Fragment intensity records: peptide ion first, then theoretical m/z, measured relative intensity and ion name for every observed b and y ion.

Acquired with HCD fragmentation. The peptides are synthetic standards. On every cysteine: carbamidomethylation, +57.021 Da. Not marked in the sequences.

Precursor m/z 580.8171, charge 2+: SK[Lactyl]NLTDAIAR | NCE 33
175.119 14 y1
246.156 8 y2
288.155 34 b2
359.240 3 y3
402.198 22 b3
430.277 23 y4
515.282 4 b4
545.304 15 y5
646.352 42 y6
759.436 30 y7
873.479 100 y8
915.478 1 b8

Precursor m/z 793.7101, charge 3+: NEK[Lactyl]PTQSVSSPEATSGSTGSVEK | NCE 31
147.113 30 y1
244.093 11 b2
260.142 2 y5^2
276.155 11 y2
375.224 7 y3
429.204 28 b7^2
444.209 100 b3
462.256 7 y4
522.254 7 b9^2
565.770 6 b10^2
620.325 11 y6
625.299 68 y13^2
642.309 4 b5
668.815 1 y14^2
707.357 5 y7
714.336 1 b13^2
764.378 22 y8
770.368 24 b6
851.411 64 y9
857.400 24 b7
952.458 43 y10
956.468 15 b8
968.461 7 y20^2
1023.495 53 y11
1130.532 15 b10
1152.538 21 y12
1249.591 44 y13
1336.623 10 y14
1423.655 24 y15

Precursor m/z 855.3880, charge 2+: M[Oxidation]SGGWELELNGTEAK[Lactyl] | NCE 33
235.075 65 b2
292.096 15 b3
349.118 33 b4
419.214 11 y3
535.197 21 b5
577.283 46 y5
664.240 12 b6
691.326 50 y6
804.410 67 y7
933.452 82 y8
1046.536 100 y9
1175.579 84 y10
1361.658 24 y11
1418.680 32 y12
1475.701 22 y13

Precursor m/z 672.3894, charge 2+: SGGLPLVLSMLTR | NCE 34
145.061 1 b2
175.119 5 y1
202.082 70 b3
315.166 6 b4
412.219 1 b5
515.310 7 y9^2
571.852 1 y10^2
932.560 21 y8
1029.613 100 y9
1142.697 1 y10

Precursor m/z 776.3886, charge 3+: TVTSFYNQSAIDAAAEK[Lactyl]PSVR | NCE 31
175.119 20 y1
201.123 46 b2
274.187 2 y2
302.171 3 b3
329.698 3 y5^2
389.203 3 b4
394.219 2 y6^2
458.272 100 y4
558.288 1 y10^2
658.388 16 y5
699.335 2 b6
787.431 17 y6
814.916 2 y15^2
858.468 31 y7
929.505 20 y8
941.436 1 b8
1000.542 13 y9
1027.489 1 b19^2
1028.468 2 b9
1099.505 1 b10
1115.569 15 y10
1228.653 5 y11
1299.690 1 y12
1628.824 1 y15

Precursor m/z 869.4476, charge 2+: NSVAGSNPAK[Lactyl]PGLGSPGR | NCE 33
175.119 15 y1
202.082 18 b2
301.151 22 b3
329.193 12 y3
372.188 4 b4
416.225 5 y4
473.247 12 y5
740.405 100 y8
940.521 8 y9
1108.611 42 y11
1222.654 7 y12
1366.707 3 y14
1437.745 5 y15

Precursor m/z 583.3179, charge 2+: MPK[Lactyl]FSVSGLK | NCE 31
147.113 24 y1
229.101 4 b2
260.197 5 y2
317.218 4 y3
404.250 8 y4
425.212 1 b7^2
429.217 20 b3
469.271 6 y8^2
503.319 3 y5
517.798 100 y9^2
576.285 4 b4
590.351 17 y6
663.317 2 b5
737.419 32 y7
906.439 3 b8
937.535 24 y8
1019.523 1 b9
1034.588 25 y9